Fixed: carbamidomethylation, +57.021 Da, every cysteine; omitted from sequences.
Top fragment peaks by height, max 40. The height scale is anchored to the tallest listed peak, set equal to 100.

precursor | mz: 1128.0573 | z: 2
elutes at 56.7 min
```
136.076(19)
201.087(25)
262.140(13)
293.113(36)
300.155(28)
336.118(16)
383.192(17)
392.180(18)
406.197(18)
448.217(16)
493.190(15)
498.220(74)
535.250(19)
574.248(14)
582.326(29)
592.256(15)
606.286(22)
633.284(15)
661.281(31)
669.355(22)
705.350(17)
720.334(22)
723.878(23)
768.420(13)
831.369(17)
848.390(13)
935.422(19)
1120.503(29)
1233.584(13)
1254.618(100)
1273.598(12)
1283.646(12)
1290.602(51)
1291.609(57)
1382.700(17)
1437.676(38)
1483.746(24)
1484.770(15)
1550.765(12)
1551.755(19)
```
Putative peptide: EAVYEILFGINASQNASWDK (prob. 90%)
Chemical formula: C102H151N25O33
Calculated mass: 2254.0906 Da
Precursor mass error: +4.2 ppm
Explained intensity: 56%
Bond coverage: 15 of 19
Residues whose order the peaks leave open: E1-A2, Y4-E5, N11-A12, D19-K20
Assignments:
* 262.140 = y2
* 448.217 = y3
* 535.250 = y4
* 606.286 = y5
* 720.334 = y6
* 848.390 = y7
* 935.422 = y8
* 1120.503 = y10
* 1233.584 = y11
* 1290.602 = y12
* 1437.676 = y13
* 1550.765 = y14
* 201.087 = b2
* 300.155 = b3
* 592.256 = b5
* 705.350 = b6
* 831.369 = y7-NH3
* 574.248 = b5-H2O
* 293.113 = int. YE
* 392.180 = int. VYE
* 406.197 = int. YEI
* 136.076 = imm(Y)
* 1291.609 = y12 isotope
* 1551.755 = y14 isotope

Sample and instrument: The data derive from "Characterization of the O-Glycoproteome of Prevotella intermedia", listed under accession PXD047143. Material from Prevotella intermedia ATCC 25611 = DSM 20706 was analysed. The sample: strain: ATCC 25611. For digestion, trypsin was used. What were the spectra measured on? Orbitrap Fusion Lumos.